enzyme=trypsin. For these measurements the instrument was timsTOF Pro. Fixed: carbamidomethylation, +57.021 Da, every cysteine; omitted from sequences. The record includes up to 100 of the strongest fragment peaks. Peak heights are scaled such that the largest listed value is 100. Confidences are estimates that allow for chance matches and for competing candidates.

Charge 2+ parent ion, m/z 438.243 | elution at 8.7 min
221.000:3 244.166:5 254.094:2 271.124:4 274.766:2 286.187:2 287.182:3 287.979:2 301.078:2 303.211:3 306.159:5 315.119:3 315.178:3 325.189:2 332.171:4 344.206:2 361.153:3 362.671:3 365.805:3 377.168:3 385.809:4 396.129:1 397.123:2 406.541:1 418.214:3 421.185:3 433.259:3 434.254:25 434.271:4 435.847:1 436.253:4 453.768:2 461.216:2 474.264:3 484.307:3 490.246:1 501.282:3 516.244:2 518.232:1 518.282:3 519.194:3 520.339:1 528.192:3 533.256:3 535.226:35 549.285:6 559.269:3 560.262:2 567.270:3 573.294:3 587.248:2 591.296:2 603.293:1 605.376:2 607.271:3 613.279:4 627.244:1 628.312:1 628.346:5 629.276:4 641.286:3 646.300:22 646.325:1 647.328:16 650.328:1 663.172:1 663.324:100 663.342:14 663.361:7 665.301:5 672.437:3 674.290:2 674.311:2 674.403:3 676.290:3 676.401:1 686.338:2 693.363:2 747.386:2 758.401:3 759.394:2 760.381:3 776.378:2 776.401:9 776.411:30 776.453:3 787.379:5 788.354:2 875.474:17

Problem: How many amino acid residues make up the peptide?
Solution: Residue count: 7.

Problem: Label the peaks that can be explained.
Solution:
y2 303.211
y3 434.254
y4 549.285
y5 663.324
y5++ 332.171
y6 776.411
y2-NH3 286.187
y5-NH3 646.300
y6-H2O 758.401
y6-NH3 759.394
precursor 875.474

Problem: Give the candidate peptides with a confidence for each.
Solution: VINDMRK (prob. 99%)

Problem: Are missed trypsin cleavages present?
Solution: The enzyme failed to cut after R6, giving a count of 1.

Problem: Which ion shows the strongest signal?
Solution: That peak, m/z 663.324, is y5: the last 5 residues (NDMRK), charge 1+.